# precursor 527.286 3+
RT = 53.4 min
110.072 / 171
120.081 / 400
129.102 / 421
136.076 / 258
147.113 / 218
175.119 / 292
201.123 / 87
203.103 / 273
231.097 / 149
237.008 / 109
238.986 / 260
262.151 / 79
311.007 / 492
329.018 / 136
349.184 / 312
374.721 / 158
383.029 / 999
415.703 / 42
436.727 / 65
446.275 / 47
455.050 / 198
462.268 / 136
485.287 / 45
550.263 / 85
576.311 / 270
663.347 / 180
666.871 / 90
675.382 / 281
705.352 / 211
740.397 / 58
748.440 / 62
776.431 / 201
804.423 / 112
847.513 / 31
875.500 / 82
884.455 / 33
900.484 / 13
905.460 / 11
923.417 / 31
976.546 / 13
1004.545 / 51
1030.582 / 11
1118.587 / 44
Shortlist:
1. TEYRLIVENLSSR (confidence 0.99)
Calculated mass: 1578.8366 Da
Matched intensity: 46%
Bonds covered: 10 of 12
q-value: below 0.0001
Precursor neutral mass: 1578.836 Da
Order taken from the database: T1-E2, Y3-R4
Marked peaks:
110.072 / 171 <?>
120.081 / 400 <?>
129.102 / 421 <?>
136.076 / 258 <imm(Y)>
147.113 / 218 <?>
175.119 / 292 <y1+>
201.123 / 87 <internal-LS>
203.103 / 273 <a2+>
231.097 / 149 <b2+>
237.008 / 109 <?>
238.986 / 260 <?>
262.151 / 79 <y2+>
311.007 / 492 <?>
329.018 / 136 <?>
349.184 / 312 <y3+>
374.721 / 158 <?>
383.029 / 999 <?>
415.703 / 42 <?>
436.727 / 65 <?>
446.275 / 47 <?>
455.050 / 198 <?>
462.268 / 136 <y4+>
485.287 / 45 <?>
550.263 / 85 <b4+>
576.311 / 270 <y5+>
663.347 / 180 <b5+>
666.871 / 90 <y11-NH3++>
675.382 / 281 <y11++>
705.352 / 211 <y6+>
740.397 / 58 <?>
748.440 / 62 <a6+>
776.431 / 201 <b6+>
804.423 / 112 <y7+>
847.513 / 31 <?>
875.500 / 82 <b7+>
884.455 / 33 <?>
900.484 / 13 <y8-NH3+>
905.460 / 11 <?>
923.417 / 31 <?>
976.546 / 13 <a8+>
1004.545 / 51 <b8+>
1030.582 / 11 <y9+>
1118.587 / 44 <b9+>

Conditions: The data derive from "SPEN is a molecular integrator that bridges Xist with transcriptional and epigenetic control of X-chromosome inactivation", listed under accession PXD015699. Organism of origin: Mus musculus. Sample conditions: material: nuclear extract; extract: GFP-trap immunoprecipitate. Enzyme: trypsin. Fragmentation by HCD; spectra measured on Q Exactive HF-X.